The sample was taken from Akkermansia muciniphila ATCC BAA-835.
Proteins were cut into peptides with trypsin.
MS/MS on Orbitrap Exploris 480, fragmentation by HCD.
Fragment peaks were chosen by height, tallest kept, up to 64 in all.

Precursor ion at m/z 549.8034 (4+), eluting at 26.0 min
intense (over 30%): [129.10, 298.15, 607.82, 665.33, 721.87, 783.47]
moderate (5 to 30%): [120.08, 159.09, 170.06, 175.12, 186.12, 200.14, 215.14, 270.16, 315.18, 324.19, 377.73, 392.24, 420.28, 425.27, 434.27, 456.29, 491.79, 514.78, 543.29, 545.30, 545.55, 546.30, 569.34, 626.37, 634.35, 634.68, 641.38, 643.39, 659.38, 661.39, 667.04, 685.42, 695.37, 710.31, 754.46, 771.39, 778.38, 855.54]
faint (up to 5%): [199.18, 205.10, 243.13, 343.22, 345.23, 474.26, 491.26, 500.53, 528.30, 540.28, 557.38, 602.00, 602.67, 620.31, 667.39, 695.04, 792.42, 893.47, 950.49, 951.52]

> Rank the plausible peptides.
LLRADGKIDWTRPAEEIGR, secure

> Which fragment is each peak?
y1+: 175.12
y3+: 345.23
y4+: 474.26
y7+: 771.39
y9++: 514.78
y10++: 607.82
y11++: 665.33
y12++: 721.87
y14+++: 543.29
y18+++: 695.04
b5+: 569.34
b6+: 626.37
b7+: 754.46
b7++: 377.73
b8++: 434.27
b9++: 491.79
b8-H2O++: 425.27
a2+: 199.18
parent-H2O++++: 545.30
parent-NH3++++: 545.55
internal-GK: 186.12
internal-EI-CO: 215.14
internal-EI: 243.13
imm. W: 159.09